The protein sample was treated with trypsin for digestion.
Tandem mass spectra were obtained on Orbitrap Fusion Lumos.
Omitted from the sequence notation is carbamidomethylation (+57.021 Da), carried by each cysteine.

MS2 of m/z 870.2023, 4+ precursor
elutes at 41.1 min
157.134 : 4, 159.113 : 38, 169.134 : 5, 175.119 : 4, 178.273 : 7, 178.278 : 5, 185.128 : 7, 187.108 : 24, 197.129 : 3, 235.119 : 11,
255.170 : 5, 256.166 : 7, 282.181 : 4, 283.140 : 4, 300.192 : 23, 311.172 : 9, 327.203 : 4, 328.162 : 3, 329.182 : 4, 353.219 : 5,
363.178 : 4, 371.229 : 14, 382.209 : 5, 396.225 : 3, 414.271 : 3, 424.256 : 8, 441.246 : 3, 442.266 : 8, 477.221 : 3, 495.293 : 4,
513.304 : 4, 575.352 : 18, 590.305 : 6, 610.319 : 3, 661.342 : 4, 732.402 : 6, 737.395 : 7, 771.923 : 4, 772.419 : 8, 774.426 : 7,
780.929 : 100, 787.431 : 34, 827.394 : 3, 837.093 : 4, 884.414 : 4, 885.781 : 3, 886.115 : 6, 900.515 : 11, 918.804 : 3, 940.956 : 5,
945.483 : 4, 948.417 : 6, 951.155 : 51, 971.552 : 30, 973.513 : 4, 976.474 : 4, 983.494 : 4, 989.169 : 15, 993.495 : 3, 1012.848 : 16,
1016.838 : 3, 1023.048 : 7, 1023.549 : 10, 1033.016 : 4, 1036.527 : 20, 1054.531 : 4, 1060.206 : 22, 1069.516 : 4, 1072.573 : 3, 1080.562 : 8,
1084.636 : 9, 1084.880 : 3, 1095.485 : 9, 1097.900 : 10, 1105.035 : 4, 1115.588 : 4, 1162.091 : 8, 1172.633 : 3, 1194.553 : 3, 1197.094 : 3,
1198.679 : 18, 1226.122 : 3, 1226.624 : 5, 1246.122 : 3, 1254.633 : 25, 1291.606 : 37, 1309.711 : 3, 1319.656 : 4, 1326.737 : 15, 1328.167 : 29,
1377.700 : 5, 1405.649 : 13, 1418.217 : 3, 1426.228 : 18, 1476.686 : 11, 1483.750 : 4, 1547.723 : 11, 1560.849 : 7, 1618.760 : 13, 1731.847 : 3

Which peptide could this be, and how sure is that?
SVIAAANPVFGQYDVNRDPHQNIALPDSLLSR (confidence 99%)

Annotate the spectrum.
  175.119 y1 +R
  575.352 y5
  787.431 y7 +PD
  900.515 y8 +L
  971.552 y9 +A
  1084.636 y10 +I
  1198.679 y11 +N
  1326.737 y12 +Q
  732.402 y13++ +H
  1560.849 y14 +P
  780.929 y14++
  973.513 y17++ +NRD
  1023.048 y18++ +V
  1080.562 y19++ +D
  1162.091 y20++ +Y
  1226.122 y21++ +Q
  1254.633 y22++ +G
  1328.167 y23++ +F
  885.781 y23+++
  1377.700 y24++ +V
  918.804 y24+++
  1426.228 y25++ +P
  951.155 y25+++
  989.169 y26+++ +N
  1012.848 y27+++ +A
  1036.527 y28+++ +A
  1060.206 y29+++ +A
  1097.900 y30+++ +I
  187.108 b2 +SV
  300.192 b3 +I
  371.229 b4 +A
  442.266 b5 +A
  513.304 b6 +A
  1309.711 y12-NH3
  771.923 y14-H2O++
  772.419 y14-NH3++
  1246.122 y22-NH3++
  1319.656 y23-NH3++
  282.181 b3-H2O
  353.219 b4-H2O
  424.256 b5-H2O
  495.293 b6-H2O
  610.319 b7-NH3
  159.113 a2
  414.271 a5
  157.134 int. IA-CO
  169.134 int. PV-CO
  185.128 int. IA
  197.129 int. PV
  235.119 int. PH
  256.166 int. IAA
  283.140 int. ANP
  311.172 int. NPV
  327.203 int. IAAA
  328.162 int. AAAN
  363.178 int. PHQ
  382.209 int. ANPV
  477.221 int. PHQN
  590.305 int. PHQNI
  661.342 int. PHQNIA
  886.115 y23+++ M+1
  1023.549 y18++ M+1
  1226.624 y21++ M+1

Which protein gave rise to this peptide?
DNA replication licensing factor MCM3 (MCM3, P24279), residues 511 to 542.

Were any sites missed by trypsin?
1, namely after R17.

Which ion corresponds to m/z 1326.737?
m/z 1326.737 is assigned as y12, that is, the last 12 residues (QNIALPDSLLSR), charge 1+.